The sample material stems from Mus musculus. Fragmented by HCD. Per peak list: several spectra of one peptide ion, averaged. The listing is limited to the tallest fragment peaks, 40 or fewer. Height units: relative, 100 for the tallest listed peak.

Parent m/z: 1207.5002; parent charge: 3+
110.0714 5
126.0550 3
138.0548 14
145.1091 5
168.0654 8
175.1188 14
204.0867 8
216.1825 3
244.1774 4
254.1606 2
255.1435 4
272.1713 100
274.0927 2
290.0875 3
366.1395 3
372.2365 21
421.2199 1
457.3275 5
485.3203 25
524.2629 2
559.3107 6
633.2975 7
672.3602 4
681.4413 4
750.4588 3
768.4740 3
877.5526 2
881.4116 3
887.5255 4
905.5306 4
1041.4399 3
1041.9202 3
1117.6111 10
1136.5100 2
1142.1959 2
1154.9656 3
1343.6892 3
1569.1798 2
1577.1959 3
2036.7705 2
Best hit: [+144.1021]-VQIPVSHPDPEPVS[+79.9663]DNEDDS[+79.9663]YDEEVHDPR [70%] or [+144.1021]-VQIPVSHPDPEPVSDNEDDS[+79.9663]Y[+79.9663]DEEVHDPR [15%] or [+144.1021]-VQIPVSHPDPEPVS[+79.9663]DNEDDSY[+79.9663]DEEVHDPR [15%]
What each peak is, assuming the first: 110.0714 [imm(H)], 145.1091 [cleaved tag], 175.1188 [y1], 216.1825 [a1], 244.1774 [b1], 254.1606 [y2-H2O], 255.1435 [y2-NH3], 272.1713 [y2], 372.2365 [b2], 421.2199 [internal PVSH], 457.3275 [a3], 485.3203 [b3], 524.2629 [y4], 559.3107 [b9^2], 633.2975 [internal PVSHPD], 672.3602 [b11^2], 681.4413 [b5], 750.4588 [b6-H2O], 768.4740 [b6], 881.4116 [y7], 887.5255 [b7-H2O], 905.5306 [b7], 1117.6111 [b9]